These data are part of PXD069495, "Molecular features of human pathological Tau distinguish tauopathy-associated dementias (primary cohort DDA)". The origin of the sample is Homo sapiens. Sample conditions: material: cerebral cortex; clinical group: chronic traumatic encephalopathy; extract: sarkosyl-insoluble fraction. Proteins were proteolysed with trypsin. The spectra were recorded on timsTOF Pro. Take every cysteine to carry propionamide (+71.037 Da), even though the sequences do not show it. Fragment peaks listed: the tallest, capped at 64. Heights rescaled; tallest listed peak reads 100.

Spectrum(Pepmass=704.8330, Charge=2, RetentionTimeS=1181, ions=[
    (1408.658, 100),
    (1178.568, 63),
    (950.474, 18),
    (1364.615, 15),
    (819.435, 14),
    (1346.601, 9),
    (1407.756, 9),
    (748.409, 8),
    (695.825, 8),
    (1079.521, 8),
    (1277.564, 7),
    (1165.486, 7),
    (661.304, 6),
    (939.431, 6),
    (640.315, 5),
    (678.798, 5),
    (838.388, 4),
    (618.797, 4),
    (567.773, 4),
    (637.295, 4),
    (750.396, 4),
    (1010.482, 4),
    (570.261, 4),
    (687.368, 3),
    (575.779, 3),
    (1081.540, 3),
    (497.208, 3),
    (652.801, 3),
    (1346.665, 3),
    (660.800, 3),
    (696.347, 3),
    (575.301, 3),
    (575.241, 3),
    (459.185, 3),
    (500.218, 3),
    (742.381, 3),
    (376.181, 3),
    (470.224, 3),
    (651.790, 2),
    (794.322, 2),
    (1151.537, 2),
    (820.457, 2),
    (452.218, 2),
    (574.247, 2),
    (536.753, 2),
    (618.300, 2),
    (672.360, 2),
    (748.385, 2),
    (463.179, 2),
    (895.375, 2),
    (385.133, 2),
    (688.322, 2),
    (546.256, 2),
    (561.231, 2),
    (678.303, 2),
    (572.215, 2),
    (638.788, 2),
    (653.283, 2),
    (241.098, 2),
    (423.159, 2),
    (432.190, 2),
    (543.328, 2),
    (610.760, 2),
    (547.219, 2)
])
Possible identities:
  GSNAEMAGMEVGKK - highly likely
PTMs: none
Formula: C56H97N17O21S2
Monoisotopic mass: 1407.6486 Da
Mass error: +2.0 ppm
Explained intensity: 40%
Bond coverage: 5 of 13
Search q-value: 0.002
Protein: Phosphatidylinositol 3,4,5-trisphosphate-dependent Rac exchanger 2 protein (PREX2, Q70Z35)
Position in protein: 622-635
Precursor neutral mass: 1407.651 Da
Assignments:
748.41	y7
819.44	y8
950.47	y9
1079.52	y10
575.78	y11++
459.19	b5
572.22	b6-H2O
695.83	prec-H2O++
1408.66	prec